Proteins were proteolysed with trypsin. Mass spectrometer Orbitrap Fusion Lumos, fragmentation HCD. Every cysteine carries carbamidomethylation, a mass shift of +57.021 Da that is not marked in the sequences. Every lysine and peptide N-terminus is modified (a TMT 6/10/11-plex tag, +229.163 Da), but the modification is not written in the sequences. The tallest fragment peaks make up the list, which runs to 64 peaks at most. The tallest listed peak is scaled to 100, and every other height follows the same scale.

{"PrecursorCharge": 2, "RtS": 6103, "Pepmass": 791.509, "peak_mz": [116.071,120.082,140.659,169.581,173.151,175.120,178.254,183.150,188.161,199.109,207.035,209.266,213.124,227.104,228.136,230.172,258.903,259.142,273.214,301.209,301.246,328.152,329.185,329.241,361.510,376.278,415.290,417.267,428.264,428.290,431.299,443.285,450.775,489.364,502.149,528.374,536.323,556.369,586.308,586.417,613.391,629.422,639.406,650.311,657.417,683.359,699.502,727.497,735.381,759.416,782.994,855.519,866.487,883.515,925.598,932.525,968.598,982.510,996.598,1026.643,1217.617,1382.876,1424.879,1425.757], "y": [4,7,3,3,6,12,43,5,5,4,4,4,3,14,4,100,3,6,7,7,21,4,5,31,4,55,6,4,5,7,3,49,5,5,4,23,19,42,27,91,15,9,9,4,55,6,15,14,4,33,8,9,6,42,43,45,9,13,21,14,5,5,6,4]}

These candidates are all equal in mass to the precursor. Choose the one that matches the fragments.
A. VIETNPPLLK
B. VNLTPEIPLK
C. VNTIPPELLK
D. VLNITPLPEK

Answer: B
Ion types: b and y; matched: 5 for A, 12 for B, 6 for C and 4 for D.

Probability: 99%
Fragment ions: 199.109 int(TP), 227.104 int(PE), 228.136 int(NL), 230.172 cleaved tag, 301.246 a1, 328.152 int(TPE), 329.185 int(NLT), 329.241 b1, 376.278 y1, 415.290 a2, 443.285 b2, 489.364 y2, 528.374 a3, 556.369 b3, 586.417 y3, 629.422 a4, 639.406 b4-H2O, 657.417 b4, 699.502 y4, 782.994 precursor-NH3^2, 855.519 a6, 866.487 b6-NH3, 883.515 b6, 925.598 y6, 968.598 a7, 996.598 b7, 1026.643 y7